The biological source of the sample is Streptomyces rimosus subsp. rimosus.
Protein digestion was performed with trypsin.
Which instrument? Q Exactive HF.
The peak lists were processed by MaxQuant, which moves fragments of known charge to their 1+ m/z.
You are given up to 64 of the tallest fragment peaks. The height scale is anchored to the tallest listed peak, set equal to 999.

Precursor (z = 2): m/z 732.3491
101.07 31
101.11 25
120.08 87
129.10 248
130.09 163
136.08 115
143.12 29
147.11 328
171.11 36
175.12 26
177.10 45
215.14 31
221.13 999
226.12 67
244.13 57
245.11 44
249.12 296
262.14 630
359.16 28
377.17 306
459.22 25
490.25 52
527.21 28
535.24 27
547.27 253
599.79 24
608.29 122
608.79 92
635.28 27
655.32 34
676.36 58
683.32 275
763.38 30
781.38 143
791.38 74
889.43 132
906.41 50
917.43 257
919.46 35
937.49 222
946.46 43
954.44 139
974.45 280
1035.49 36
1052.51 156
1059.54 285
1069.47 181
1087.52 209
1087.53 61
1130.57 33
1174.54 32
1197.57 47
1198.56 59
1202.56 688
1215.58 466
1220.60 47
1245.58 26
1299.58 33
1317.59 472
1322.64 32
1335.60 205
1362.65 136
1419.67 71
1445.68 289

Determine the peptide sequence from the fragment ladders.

The uncharged mass of the precursor at m/z 732.3491 (2+) is 1462.684 Da.

y ladder, read from the C-terminal end, beginning with water plus a proton (19.018):
y1 147.11: +128.09 = K
y2 262.14: +115.03 = D
y3 377.17: +115.03 = D
y4 490.25: +113.08 = L/I
y5 547.27: +57.02 = G
y7 781.38: +234.11 = a mass that would fit A + Y, or F + S, or H + P
y8 937.49: +156.11 = R
y9 1052.51: +115.02 = D
y10 1215.58: +163.07 = Y
y11 1362.65: +147.07 = F
Subtract the last y ion from the whole peptide (MH+): 101.04 = T

b ions in order from the N-terminus, measured from a proton (1.007):
b2 249.12: +248.11 = a mass that would fit F + T
b4 527.21: +278.09 = a mass that would fit D + Y, or F + M, or M + M(+15.99)
b5 683.32: +156.11 = R
b7 917.43: +234.11 = a mass that would fit A + Y, or F + S, or H + P
b8 974.45: +57.02 = G
b9 1087.53: +113.08 = L/I
b10 1202.56: +115.03 = D
b11 1317.59: +115.03 = D
From the end of the b ladder to the whole peptide (MH+, less water): 128.09 = K

So far the sequence reads TFYDR(234.11 Da)GLDDK, with masses in place of the unread parts. L stands for leucine or isoleucine, which have the same mass.

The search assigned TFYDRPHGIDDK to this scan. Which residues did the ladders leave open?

The gap of 234.11 is PH, calculated 234.112.
Whole peptide: calculated 1462.684 Da, measured 1462.684.

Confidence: confident
Marked peaks:
101.11 imm(K)
120.08 imm(F)
129.10 y1-H2O
130.09 y1-NH3
136.08 imm(Y)
143.12 int GI-CO
147.11 y1
171.11 int GI
221.13 a2
244.13 y2-H2O
245.11 y2-NH3
249.12 b2
262.14 y2
359.16 y3-H2O
377.17 y3
459.22 b7++
490.25 y4
527.21 b4
547.27 y5
608.29 y10++
635.28 int PHGIDD
655.32 a5
683.32 b5
763.38 y7-H2O
781.38 y7
889.43 a7
917.43 b7
937.49 y8
946.46 a8
974.45 b8
1035.49 y9-NH3
1052.51 y9
1059.54 a9
1087.53 b9
1197.57 y10-H2O
1198.56 y10-NH3
1202.56 b10
1215.58 y10
1299.58 b11-H2O
1317.59 b11
1362.65 y11